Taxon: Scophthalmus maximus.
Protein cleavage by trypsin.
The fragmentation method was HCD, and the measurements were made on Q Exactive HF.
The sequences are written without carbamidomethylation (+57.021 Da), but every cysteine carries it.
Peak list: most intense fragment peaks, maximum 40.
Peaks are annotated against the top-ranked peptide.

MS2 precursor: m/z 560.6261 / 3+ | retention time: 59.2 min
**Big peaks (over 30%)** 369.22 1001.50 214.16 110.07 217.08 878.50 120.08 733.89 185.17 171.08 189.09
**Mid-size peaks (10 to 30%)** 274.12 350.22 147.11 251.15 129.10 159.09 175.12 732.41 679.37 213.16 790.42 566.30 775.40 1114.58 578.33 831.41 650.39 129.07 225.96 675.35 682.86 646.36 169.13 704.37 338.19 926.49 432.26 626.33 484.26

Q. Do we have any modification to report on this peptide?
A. Modifications to report: none.

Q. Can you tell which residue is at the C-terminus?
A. It is lysine (K).

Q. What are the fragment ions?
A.
| m/z | ion |
|---|---|
| 110.07 | imm(H) |
| 129.10 | y(1)-H2O |
| 147.11 | y(1) |
| 159.09 | imm(W) |
| 189.09 | a(2) |
| 217.08 | b(2) |
| 350.22 | int VLH |
| 432.26 | y(3) |
| 566.30 | b(5) |
| 626.33 | y(10)²⁺ |
| 646.36 | y(5) |
| 679.37 | b(6) |
| 682.86 | y(11)²⁺ |
| 732.41 | y(12)²⁺ |
| 775.40 | y(6) |
| 1001.50 | y(8) |
| 1114.58 | y(9) |

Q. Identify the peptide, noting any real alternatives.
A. TDVLHLPEEVDWVK
Chance of being right: 99%